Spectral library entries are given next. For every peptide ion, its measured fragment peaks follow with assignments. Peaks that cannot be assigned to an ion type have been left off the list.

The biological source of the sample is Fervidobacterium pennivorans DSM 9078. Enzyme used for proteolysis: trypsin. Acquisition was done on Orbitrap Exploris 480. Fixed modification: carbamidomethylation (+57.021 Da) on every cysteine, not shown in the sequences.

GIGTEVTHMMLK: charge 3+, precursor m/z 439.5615
129.102:0.185 (y1-H2O)
130.086:0.149 (y1-NH3)
143.118:1.000 (a2)
147.113:0.256 (y1)
171.112:0.165 (b2)
200.139:0.089 (a3)
228.134:0.313 (b3)
260.196:0.041 (y2)
270.108:0.106 (internal GTE-H2O)
288.119:0.048 (internal GTE)
330.166:0.037 (y5++)
370.154:0.041 (internal THM)
391.238:0.037 (y3)
430.227:0.033 (y7++)
501.195:0.044 (internal THMM)
522.276:0.063 (y4)
659.332:0.032 (y5)
760.375:0.096 (y6)
859.456:0.079 (y7)
988.496:0.037 (y8)
Posterior probability: 99%

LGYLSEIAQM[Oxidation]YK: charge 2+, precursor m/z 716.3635
129.102:0.249 (y1-H2O)
130.086:0.061 (y1-NH3)
136.076:1.000 (imm. Y)
147.112:0.074 (y1)
171.113:0.060 (b2)
310.176:0.045 (y2)
334.174:0.140 (b3)
656.305:0.091 (y5)
769.383:0.053 (y6)
834.432:0.062 (y7-CH4SO)
898.434:0.065 (y7)
921.466:0.142 (y8-CH4SO)
985.462:0.157 (y8)
1034.550:0.053 (y9-CH4SO)
Posterior probability: 99%

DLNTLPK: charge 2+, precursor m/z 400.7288
129.102:0.096 (y1-H2O)
130.086:0.026 (y1-NH3)
147.113:0.093 (y1)
187.144:0.013 (internal TL-CO)
188.103:0.019 (internal NT-CO)
198.087:0.047 (internal NT-H2O)
201.123:1.000 (a2)
211.144:0.014 (internal LP)
215.139:0.010 (internal TL)
216.098:0.089 (internal NT)
226.155:0.090 (y2-H2O)
228.133:0.014 (internal LN)
229.118:0.086 (b2)
244.165:0.625 (y2)
311.171:0.041 (internal LNT-H2O)
329.182:0.023 (internal LNT)
343.161:0.010 (b3)
357.249:0.055 (y3)
426.199:0.020 (b4-H2O)
444.210:0.011 (b4)
458.298:0.047 (y4)
554.331:0.031 (y5-H2O)
555.312:0.078 (y5-NH3)
572.340:0.201 (y5)
Posterior probability: 99%

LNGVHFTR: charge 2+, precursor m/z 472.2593
120.081:0.152 (imm. F)
129.114:0.068 (imm. R)
175.119:0.456 (y1)
200.140:0.239 (a2)
211.108:0.133 (b2-NH3)
228.134:0.283 (b2)
271.140:0.085 (internal NGV)
276.168:0.186 (y2)
280.650:0.759 (y4++)
294.155:0.061 (internal GVH)
330.187:0.069 (y5++)
358.695:0.172 (y6++)
407.206:0.193 (y7-NH3++)
415.716:0.249 (y7++)
423.235:0.512 (y3)
463.748:0.120 (prec-NH3++)
543.268:0.087 (y4-NH3)
560.294:1.000 (y4)
659.362:0.156 (y5)
716.382:0.643 (y6)
830.428:0.453 (y7)
Posterior probability: 99%

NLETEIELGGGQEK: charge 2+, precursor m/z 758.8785
129.102:0.167 (y1-H2O)
147.113:0.071 (y1)
200.139:1.000 (a2)
211.107:0.100 (b2-NH3)
213.088:0.044 (internal ET-H2O)
228.134:0.519 (b2)
231.097:0.076 (internal ET)
243.135:0.079 (internal LE)
258.143:0.041 (y2-H2O)
276.156:0.043 (y2)
342.129:0.067 (internal ETE-H2O)
357.176:0.254 (b3)
360.140:0.067 (internal ETE)
440.218:0.066 (b4-H2O)
457.237:0.049 (y9-NH3++)
458.226:0.054 (b4)
461.235:0.085 (y4)
518.258:0.130 (y5)
569.253:0.078 (b5-H2O)
575.279:0.426 (y6)
688.361:0.318 (y7)
799.394:0.077 (y8-H2O)
817.402:0.420 (y8)
930.490:0.325 (y9)
1143.564:0.044 (y11-NH3)
1160.574:0.422 (y11)
1271.613:0.063 (y12-H2O)
1272.606:0.067 (y12-NH3)
1289.618:0.294 (y12)
Posterior probability: 99%